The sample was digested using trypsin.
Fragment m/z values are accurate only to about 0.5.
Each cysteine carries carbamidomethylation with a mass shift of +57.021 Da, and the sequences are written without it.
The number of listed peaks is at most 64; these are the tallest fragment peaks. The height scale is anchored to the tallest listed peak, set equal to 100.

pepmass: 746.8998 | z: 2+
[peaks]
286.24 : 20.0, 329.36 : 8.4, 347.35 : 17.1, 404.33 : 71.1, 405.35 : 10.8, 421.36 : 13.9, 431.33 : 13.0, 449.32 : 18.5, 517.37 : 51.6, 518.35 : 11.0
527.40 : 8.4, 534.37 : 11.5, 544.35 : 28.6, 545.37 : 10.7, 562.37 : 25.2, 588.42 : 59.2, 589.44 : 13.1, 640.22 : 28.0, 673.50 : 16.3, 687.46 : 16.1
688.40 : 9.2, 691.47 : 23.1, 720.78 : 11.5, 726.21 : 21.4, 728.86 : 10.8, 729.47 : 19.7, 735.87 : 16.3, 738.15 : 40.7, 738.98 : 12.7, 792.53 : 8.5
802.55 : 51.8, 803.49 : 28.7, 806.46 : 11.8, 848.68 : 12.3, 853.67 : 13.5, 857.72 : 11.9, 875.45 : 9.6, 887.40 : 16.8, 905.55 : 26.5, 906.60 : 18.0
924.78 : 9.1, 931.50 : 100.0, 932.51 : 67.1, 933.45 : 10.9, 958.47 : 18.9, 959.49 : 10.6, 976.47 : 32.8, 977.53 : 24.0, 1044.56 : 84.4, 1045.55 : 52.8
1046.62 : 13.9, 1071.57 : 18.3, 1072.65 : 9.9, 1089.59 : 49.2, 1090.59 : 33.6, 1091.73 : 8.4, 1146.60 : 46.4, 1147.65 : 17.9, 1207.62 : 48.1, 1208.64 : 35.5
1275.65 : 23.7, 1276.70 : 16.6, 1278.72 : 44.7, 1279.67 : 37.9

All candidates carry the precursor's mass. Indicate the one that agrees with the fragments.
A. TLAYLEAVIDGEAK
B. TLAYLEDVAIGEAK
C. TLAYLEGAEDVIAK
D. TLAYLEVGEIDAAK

Choice B, TLAYLEDVAIGEAK.

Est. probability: 0.99
Fragment annotation:
- b3, 286.24
- y3, 347.35
- y4, 404.33
- y4 13C, 405.35
- a4, 421.36
- b4-H2O, 431.33
- b4, 449.32
- y5, 517.37
- y5 13C, 518.35
- a5, 534.37
- b5-H2O, 544.35
- b5-H2O 13C, 545.37
- b5, 562.37
- y6, 588.42
- y6 13C, 589.44
- y7, 687.46
- y7 13C, 688.40
- b6, 691.47
- p-H2O^2, 738.15
- y8, 802.55
- y8 13C, 803.49
- b7, 806.46
- b8-H2O, 887.40
- b8, 905.55
- b8 13C, 906.60
- y9, 931.50
- y9 13C, 932.51
- b9-H2O, 958.47
- b9-H2O 13C, 959.49
- b9, 976.47
- b9 13C, 977.53
- y10, 1044.56
- y10 13C, 1045.55
- b10-H2O, 1071.57
- b10-H2O 13C, 1072.65
- b10, 1089.59
- b10 13C, 1090.59
- b11, 1146.60
- b11 13C, 1147.65
- y11, 1207.62
- y11 13C, 1208.64
- b12, 1275.65
- b12 13C, 1276.70
- y12, 1278.72
- y12 13C, 1279.67